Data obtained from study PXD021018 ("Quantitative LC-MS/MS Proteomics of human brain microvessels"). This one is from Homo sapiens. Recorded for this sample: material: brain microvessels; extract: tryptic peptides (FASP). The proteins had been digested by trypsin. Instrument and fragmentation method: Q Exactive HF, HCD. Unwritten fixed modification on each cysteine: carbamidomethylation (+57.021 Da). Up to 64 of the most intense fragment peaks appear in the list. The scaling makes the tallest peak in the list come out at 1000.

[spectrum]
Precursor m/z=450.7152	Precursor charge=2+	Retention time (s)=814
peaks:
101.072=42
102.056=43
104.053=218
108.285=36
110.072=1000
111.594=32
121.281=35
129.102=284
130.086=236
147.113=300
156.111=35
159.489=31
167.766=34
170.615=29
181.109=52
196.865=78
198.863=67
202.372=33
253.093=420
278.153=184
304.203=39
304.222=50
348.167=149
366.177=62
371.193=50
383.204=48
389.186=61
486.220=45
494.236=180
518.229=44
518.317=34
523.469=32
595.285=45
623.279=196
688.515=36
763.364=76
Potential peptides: {"HDLQEMK": "99%"}
Modifications: none
Formula: C37H61N11O13S
Theoretical neutral mass: 899.4171 Da
Precursor error: -1.4 ppm
Matched intensity: 84%
Bond coverage: 6 of 6
Neutral mass: 899.416 Da
Explained peaks: Q immonium (101.072) | E immonium (102.056) | M immonium (104.053) | H immonium (110.072) | y1-H2O (129.102) | y1-NH3 (130.086) | y1 (147.113) | b2 (253.093) | y2 (278.153) | b3-H2O (348.167) | b3 (366.177) | int(LQE) (371.193) | y3-H2O (389.186) | int(DLQE) (486.220) | b4 (494.236) | y4-NH3 (518.229) | a5 (595.285) | b5 (623.279) | y6 (763.364)